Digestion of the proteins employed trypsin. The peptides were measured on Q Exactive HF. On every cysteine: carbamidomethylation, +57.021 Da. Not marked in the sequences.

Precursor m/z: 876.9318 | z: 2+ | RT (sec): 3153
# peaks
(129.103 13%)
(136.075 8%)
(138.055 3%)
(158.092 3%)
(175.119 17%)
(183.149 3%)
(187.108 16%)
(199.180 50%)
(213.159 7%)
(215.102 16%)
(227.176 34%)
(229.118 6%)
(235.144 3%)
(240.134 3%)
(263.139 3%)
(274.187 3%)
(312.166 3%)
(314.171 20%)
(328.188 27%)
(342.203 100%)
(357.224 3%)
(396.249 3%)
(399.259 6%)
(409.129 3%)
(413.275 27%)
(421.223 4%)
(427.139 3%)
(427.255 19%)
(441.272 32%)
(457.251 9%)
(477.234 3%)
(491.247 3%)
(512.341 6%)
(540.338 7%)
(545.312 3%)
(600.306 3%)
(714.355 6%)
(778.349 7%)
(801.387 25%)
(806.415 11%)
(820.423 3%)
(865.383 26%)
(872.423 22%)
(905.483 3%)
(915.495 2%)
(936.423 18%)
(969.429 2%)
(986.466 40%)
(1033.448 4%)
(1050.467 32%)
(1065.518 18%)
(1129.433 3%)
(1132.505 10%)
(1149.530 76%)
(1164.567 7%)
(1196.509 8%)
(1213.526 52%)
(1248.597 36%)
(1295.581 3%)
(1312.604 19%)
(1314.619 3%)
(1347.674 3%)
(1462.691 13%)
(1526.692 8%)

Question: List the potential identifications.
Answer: IIDVVYNASNNEM[Oxidation]VR, probability 0.99

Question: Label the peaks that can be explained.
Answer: y1 at 175.119; y2 at 274.187; y3 at 421.223; y6 at 778.349; y7 at 865.383; y8 at 936.423; y9 at 1050.467; y10 at 1213.526; y11 at 1312.604; y13 at 1526.692; b2 at 227.176; b3 at 342.203; b4 at 441.272; b5 at 540.338; y1-17 at 158.092; y3-64 at 357.224; y5-64 at 600.306; y6-64 at 714.355; y7-64 at 801.387; y8-64 at 872.423; y9-64 at 986.466; y9-17 at 1033.448; y10-64 at 1149.530; y10-17 at 1196.509; y11-64 at 1248.597; y11-17 at 1295.581; y12-64 at 1347.674; y13-64 at 1462.691; a2 at 199.180; a4 at 413.275; a5 at 512.341; internal DV-28 at 187.108; internal DV at 215.102; internal ID at 229.118; internal VY-28 at 235.144; internal VY at 263.139; internal DVV at 314.171; internal IDV at 328.188; internal IDVV at 427.255; internal DVVY at 477.234; Y immonium at 136.075

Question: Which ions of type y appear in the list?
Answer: y1, y2, y3, y6, y7, y8, y9, y10, y11 and y13.

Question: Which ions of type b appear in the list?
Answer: b2, b3, b4 and b5.